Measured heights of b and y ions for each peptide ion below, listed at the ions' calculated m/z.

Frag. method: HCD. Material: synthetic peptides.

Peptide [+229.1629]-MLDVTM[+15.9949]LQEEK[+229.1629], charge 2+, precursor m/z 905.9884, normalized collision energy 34
> 361.211 450 (b1),
> 376.276 420 (y1),
> 474.295 210 (b2),
> 505.318 220 (y2),
> 589.322 999 (b3),
> 634.361 180 (y3),
> 688.390 270 (b4),
> 762.419 180 (y4),
> 789.438 440 (b5),
> 875.504 140 (y5),
> 936.473 50 (b6),
> 1123.587 20 (y7),
> 1177.616 10 (b8),
> 1306.658 10 (b9)

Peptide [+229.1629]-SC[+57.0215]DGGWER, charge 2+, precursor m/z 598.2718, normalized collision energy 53
> 175.119 999 (y1),
> 304.162 90 (y2),
> 317.202 200 (b1),
> 477.233 130 (b2),
> 490.241 30 (y3),
> 547.262 30 (y4),
> 592.260 390 (b3),
> 604.284 380 (y5),
> 649.281 230 (b4),
> 706.303 220 (b5),
> 719.311 20 (y6)

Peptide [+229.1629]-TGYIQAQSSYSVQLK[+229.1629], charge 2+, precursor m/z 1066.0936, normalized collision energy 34
> 331.218 240 (b1),
> 376.276 999 (y1),
> 388.239 280 (b2),
> 489.360 490 (y2),
> 551.303 879 (b3),
> 617.418 579 (y3),
> 664.387 569 (b4),
> 716.487 210 (y4),
> 792.445 599 (b5),
> 803.519 290 (y5),
> 863.482 360 (b6),
> 966.582 140 (y6),
> 991.541 290 (b7),
> 1053.614 150 (y7),
> 1078.573 110 (b8),
> 1140.646 210 (y8),
> 1165.605 70 (b9),
> 1268.705 140 (y9),
> 1328.668 60 (b10),
> 1339.742 150 (y10),
> 1415.700 40 (b11),
> 1467.800 120 (y11),
> 1642.827 50 (b13)

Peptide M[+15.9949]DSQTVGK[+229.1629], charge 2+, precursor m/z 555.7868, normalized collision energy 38
> 263.070 420 (b2),
> 350.102 120 (b3),
> 376.276 140 (y1),
> 433.297 999 (y2),
> 478.160 30 (b4),
> 532.366 480 (y3),
> 633.413 470 (y4),
> 761.472 130 (y5),
> 848.504 110 (y6),
> 963.531 40 (y7)

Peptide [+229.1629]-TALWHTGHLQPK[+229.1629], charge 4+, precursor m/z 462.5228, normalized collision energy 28
> 237.168 210 (y2^2+),
> 376.276 130 (y1),
> 378.540 40 (b8^3+),
> 382.891 30 (y8^3+),
> 402.255 70 (b2),
> 416.235 40 (b9^3+),
> 419.742 40 (b5^2+),
> 454.779 10 (y6^2+),
> 458.921 240 (b10^3+),
> 470.266 40 (b6^2+),
> 473.328 999 (y2),
> 498.777 20 (b7^2+),
> 505.303 80 (y7^2+),
> 515.339 190 (b3),
> 567.306 420 (b8^2+),
> 573.833 90 (y8^2+),
> 601.387 30 (y3),
> 623.848 170 (b9^2+),
> 666.872 10 (y9^2+),
> 687.878 50 (b10^2+),
> 701.418 80 (b4),
> 714.471 10 (y4),
> 838.477 10 (b5)

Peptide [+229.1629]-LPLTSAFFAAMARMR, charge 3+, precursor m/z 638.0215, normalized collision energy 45
> 175.119 410 (y1),
> 267.152 70 (y4^2+),
> 306.159 90 (y2),
> 343.254 999 (b1),
> 440.307 90 (b2),
> 477.244 60 (y8^2+),
> 553.391 280 (b3),
> 654.439 150 (b4),
> 735.375 70 (y6),
> 741.471 230 (b5),
> 785.405 120 (y14^2+),
> 806.412 120 (y7),
> 812.508 200 (b6),
> 953.481 70 (y8),
> 959.576 70 (b7)

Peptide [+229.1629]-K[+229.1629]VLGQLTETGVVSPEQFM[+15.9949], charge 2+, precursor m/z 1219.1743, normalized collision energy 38
> 166.053 849 (y1),
> 313.122 749 (y2),
> 441.180 140 (y3),
> 587.428 939 (b1),
> 667.276 519 (y5),
> 686.497 559 (b2),
> 714.945 430 (b9^2+),
> 743.456 999 (b10^2+),
> 754.308 140 (y6),
> 792.990 380 (b11^2+),
> 799.581 480 (b3),
> 842.524 100 (b12^2+),
> 856.602 250 (b4),
> 886.040 30 (b13^2+),
> 984.661 549 (b5),
> 1097.745 290 (b6),
> 1198.792 170 (b7),
> 1327.835 230 (b8),
> 1428.883 90 (b9),
> 1485.904 220 (b10),
> 1584.973 170 (b11),
> 1684.041 50 (b12)

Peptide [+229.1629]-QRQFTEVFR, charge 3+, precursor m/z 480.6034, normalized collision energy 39
> 120.081 999 (immonium F),
> 175.119 619 (y1),
> 257.669 190 (b2^2+),
> 321.698 70 (b3^2+),
> 322.187 180 (y2),
> 358.229 220 (b1),
> 395.232 50 (b4^2+),
> 421.256 320 (y3),
> 445.756 120 (b5^2+),
> 510.277 599 (b6^2+),
> 514.330 230 (b2),
> 541.791 30 (y8^2+),
> 550.298 270 (y4),
> 559.811 60 (b7^2+),
> 633.346 90 (b8^2+),
> 651.346 340 (y5),
> 798.414 200 (y6),
> 890.505 20 (b5),
> 926.473 110 (y7),
> 1019.547 90 (b6),
> 1082.574 20 (y8)

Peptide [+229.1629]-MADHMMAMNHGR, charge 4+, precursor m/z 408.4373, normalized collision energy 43
> 175.119 170 (y1),
> 185.103 90 (y3^2+),
> 232.140 400 (y2),
> 242.125 20 (y4^2+),
> 307.645 20 (y5^2+),
> 342.670 460 (b4^2+),
> 361.211 170 (b1),
> 369.199 110 (y3),
> 408.191 60 (b5^2+),
> 432.248 140 (b2),
> 483.242 100 (y4),
> 547.275 999 (b3),
> 614.283 70 (y5),
> 684.334 220 (b4),
> 685.320 120 (y6),
> 815.374 10 (b5),
> 816.360 30 (y7)

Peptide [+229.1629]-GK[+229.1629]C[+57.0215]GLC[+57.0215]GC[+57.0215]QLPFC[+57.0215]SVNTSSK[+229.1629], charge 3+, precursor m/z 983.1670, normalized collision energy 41
> 376.276 962 (y1),
> 431.254 197 (b4^2+),
> 463.308 740 (y2),
> 487.797 296 (b5^2+),
> 550.340 851 (y3),
> 567.812 518 (b6^2+),
> 596.323 382 (b7^2+),
> 644.450 234 (b2),
> 651.387 728 (y4),
> 676.338 703 (b8^2+),
> 740.367 999 (b9^2+),
> 765.430 876 (y5),
> 796.909 210 (b10^2+),
> 864.499 197 (y6),
> 951.531 308 (y7),
> 974.586 173 (b5),
> 1111.562 148 (y8),
> 1355.683 148 (y10)

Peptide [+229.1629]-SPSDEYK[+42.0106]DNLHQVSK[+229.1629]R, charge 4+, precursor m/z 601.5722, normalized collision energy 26
> 175.119 30 (y1),
> 310.208 30 (y3^2+),
> 317.202 50 (b1),
> 328.536 30 (y6^3+),
> 359.742 20 (y4^2+),
> 404.245 50 (y8^3+),
> 423.772 80 (y5^2+),
> 442.588 50 (y9^3+),
> 492.301 290 (y6^2+),
> 499.290 190 (y10^3+),
> 501.287 60 (b3),
> 539.766 40 (b7^2+),
> 548.843 120 (y7^2+),
> 553.644 220 (y11^3+),
> 596.658 50 (y12^3+),
> 605.865 370 (y8^2+),
> 616.314 300 (b4),
> 635.001 20 (y13^3+),
> 663.378 999 (y9^2+),
> 696.362 20 (y15^3+),
> 710.843 30 (b10^2+),
> 743.723 20 (b15^3+),
> 745.357 390 (b5),
> 748.431 500 (y10^2+),
> 829.962 120 (y11^2+),
> 894.484 20 (y12^2+),
> 908.420 110 (b6),
> 1078.525 10 (b7),
> 1193.552 10 (b8)

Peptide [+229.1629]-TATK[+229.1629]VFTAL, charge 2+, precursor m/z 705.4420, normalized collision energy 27
> 203.139 10 (y2),
> 304.187 20 (y3),
> 331.218 100 (b1),
> 402.255 40 (b2),
> 430.784 90 (b4^2+),
> 451.255 20 (y4),
> 480.318 280 (b5^2+),
> 503.303 40 (b3),
> 553.852 509 (b6^2+),
> 604.376 729 (b7^2+),
> 639.895 999 (b8^2+),
> 907.581 20 (y6),
> 1008.629 30 (y7),
> 1079.666 70 (y8)

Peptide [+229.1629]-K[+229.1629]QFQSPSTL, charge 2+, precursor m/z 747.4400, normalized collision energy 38
> 132.102 50 (y1),
> 233.150 270 (y2),
> 320.182 60 (y3),
> 417.234 300 (y4),
> 495.810 999 (b4^2+),
> 504.266 80 (y5),
> 539.326 889 (b5^2+),
> 587.428 190 (b1),
> 587.853 60 (b6^2+),
> 631.369 320 (b7^2+),
> 681.893 110 (b8^2+),
> 715.487 110 (b2),
> 862.555 100 (b3),
> 990.614 190 (b4),
> 1077.646 150 (b5)